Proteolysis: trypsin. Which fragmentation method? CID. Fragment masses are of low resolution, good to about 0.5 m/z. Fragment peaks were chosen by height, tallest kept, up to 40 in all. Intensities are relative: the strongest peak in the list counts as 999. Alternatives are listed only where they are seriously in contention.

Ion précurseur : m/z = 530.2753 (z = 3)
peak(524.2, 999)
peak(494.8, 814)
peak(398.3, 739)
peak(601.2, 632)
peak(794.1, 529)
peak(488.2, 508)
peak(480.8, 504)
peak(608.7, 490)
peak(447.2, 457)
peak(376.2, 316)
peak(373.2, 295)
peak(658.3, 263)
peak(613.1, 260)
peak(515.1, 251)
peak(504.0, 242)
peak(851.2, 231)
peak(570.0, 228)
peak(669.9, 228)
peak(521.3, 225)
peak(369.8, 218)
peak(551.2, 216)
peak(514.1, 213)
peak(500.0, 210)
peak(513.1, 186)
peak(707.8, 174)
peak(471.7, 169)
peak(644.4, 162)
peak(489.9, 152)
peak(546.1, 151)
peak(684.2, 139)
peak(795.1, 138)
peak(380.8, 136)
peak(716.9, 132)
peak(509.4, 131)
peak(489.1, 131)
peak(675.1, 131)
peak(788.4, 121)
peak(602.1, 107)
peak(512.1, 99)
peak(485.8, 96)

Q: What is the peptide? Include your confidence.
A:
1. [TMT6plex]-AAC[Carbamidomethyl]FDGHLDVVR | secure

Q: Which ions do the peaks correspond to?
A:
- y6 2+, 369.8
- y3, 373.2
- y7 2+, 398.3
- y4, 488.2
- y4 iso1, 489.1
- b7 2+, 494.8
- a3, 504.0
- b3-H2O, 514.1
- precursor-H2O 3+, 524.2
- b8 2+, 551.2
- y5, 601.2
- y5 iso1, 602.1
- b9 2+, 608.7
- b10 2+, 658.3
- b11 2+, 707.8
- b5, 794.1
- b5 iso1, 795.1
- b6, 851.2

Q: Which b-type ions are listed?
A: b5, b6, b7, b8, b9, b10 and b11.